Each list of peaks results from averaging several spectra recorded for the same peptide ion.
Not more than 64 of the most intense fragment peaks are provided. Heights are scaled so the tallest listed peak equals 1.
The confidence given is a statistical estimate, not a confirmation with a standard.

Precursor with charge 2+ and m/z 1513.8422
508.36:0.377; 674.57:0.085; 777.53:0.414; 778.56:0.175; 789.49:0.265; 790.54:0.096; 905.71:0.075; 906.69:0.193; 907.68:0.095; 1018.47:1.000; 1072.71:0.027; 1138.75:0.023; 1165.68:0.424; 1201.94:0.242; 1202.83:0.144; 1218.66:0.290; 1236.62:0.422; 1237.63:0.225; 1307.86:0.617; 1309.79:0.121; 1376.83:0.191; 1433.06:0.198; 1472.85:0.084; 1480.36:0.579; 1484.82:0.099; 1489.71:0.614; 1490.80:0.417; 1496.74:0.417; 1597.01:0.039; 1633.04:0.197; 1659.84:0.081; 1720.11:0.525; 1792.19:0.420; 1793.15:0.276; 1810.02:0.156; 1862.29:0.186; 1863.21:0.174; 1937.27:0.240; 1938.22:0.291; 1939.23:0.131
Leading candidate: (itraq8)-NIWANDFAASLSTLQALEGIVGK(itraq8)
Probability correct: 99%
Calculated mass: 3025.6698 Da
Taxon: Arabidopsis thaliana
Residues the ladder does not order: N1-A4, N5-D6, L11-S12, T13-Q15, A16-L17, G19-V21, G22-K23
Annotated peaks:
1018.47	b6
1307.86	b9
1489.71	b11-H2O
1720.11	y14
1165.68	b7
1236.62	b8
1490.80	b11-H2O isotope
777.53	y5
508.36	y2
1938.22	b15 isotope
1218.66	y9 or b8-H2O
789.49	b4
1937.27	b15
1237.63	b8 isotope
1433.06	y11
1633.04	y13
906.69	y6
1376.83	b10-H2O
1862.29	y16
778.56	y5 isotope
1863.21	y16 isotope
790.54	b4 isotope
907.68	y6 isotope
1072.71	y8-H2O

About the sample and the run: Material from Arabidopsis thaliana was analysed. Note that fragmentation was by CID. Expect fragment mass errors of up to 0.5 m/z.